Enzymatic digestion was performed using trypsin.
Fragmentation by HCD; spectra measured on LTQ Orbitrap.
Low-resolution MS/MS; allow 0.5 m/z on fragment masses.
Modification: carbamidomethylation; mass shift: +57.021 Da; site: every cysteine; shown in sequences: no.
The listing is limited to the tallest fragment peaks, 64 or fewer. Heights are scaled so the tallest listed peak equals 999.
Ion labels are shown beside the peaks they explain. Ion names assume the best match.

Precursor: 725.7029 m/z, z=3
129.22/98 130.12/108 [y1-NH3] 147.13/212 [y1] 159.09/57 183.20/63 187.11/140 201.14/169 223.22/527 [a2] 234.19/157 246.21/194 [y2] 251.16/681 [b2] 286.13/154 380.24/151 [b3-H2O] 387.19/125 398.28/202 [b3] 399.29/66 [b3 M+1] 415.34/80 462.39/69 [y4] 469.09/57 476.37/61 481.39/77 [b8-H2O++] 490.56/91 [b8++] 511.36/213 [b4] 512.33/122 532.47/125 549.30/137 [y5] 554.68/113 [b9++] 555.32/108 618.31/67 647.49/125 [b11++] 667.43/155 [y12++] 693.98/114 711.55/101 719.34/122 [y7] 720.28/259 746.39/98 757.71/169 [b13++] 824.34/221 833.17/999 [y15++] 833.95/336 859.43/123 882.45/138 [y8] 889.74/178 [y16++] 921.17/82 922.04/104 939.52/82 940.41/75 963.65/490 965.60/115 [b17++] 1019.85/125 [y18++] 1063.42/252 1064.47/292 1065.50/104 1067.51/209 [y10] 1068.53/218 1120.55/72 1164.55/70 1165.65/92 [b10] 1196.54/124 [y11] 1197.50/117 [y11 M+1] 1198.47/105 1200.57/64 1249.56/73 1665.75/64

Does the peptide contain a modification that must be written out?
No modification to report.

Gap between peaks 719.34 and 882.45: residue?
A gap of 163.11 fits tyrosine (Y), residue mass 163.06.

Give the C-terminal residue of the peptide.
K, lysine.

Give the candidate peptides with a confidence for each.
HLFIPFSHEGQYGISSEVK - almost certain